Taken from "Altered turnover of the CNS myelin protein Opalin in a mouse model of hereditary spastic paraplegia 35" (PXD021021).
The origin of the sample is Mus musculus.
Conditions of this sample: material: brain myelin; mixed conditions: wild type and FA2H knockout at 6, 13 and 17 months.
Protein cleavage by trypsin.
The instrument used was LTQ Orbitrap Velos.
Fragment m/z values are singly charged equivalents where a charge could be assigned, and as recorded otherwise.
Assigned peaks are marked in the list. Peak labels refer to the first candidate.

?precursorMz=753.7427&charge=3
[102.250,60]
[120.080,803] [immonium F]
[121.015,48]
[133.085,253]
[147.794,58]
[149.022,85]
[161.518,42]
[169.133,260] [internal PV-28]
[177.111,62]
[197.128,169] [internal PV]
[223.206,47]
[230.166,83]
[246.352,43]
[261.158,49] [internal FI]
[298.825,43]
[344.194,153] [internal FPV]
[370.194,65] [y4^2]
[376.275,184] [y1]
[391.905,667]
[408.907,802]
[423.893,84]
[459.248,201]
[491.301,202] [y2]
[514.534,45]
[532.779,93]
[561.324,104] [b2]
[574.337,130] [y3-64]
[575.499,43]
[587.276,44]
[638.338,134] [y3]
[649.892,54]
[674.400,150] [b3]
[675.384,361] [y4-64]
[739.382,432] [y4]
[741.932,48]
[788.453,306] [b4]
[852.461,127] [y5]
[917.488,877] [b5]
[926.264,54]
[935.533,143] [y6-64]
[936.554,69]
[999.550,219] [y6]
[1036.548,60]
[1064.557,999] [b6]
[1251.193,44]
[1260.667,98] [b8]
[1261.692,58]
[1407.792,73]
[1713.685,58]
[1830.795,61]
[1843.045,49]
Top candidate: (+229.16)-W(+31.99)LLNEFPVFITM(+15.99)DK(+229.16)
Estimated probability: 0.90
Lower-ranked matches: none close
Modified residues: a TMT 6/10/11-plex tag on the N-terminus, dioxidation on W1, oxidation on M12 and a TMT 6/10/11-plex tag on K14
Molecular formula: C101[13C]8H165N19[15N]2O28S
Monoisotopic mass: 2258.2063 Da
Mass error: -0.0 ppm
Matched intensity: 63%
Backbone bonds with an ion: 11 of 13
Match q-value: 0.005
Source protein: Contactin-1 (Cntn1, P12960)
Residues: 172-185
Observed mass: 2258.206 Da
Residues whose order the peaks leave open: W1-L2, P7-V8